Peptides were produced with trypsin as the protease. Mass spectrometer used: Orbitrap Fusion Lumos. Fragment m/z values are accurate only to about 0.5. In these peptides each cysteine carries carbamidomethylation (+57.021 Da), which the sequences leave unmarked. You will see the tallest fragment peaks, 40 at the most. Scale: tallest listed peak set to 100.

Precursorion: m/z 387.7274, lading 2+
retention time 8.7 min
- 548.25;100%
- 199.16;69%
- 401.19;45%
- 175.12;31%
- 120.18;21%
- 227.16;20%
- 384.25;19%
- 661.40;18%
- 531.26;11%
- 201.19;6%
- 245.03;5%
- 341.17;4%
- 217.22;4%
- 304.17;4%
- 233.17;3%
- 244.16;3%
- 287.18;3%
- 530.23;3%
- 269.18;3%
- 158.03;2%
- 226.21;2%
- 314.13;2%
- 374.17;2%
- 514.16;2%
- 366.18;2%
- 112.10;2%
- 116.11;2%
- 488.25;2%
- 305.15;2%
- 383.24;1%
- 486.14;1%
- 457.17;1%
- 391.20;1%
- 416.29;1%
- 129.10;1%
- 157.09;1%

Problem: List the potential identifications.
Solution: {"LLSSAQR": "very likely, 90%"}

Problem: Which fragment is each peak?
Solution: 158.03 y1-NH3, 175.12 y1, 199.16 a2, 227.16 b2, 314.13 b3, 374.17 y3, 401.19 b4, 530.23 y5-H2O, 531.26 y5-NH3, 548.25 y5, 661.40 y6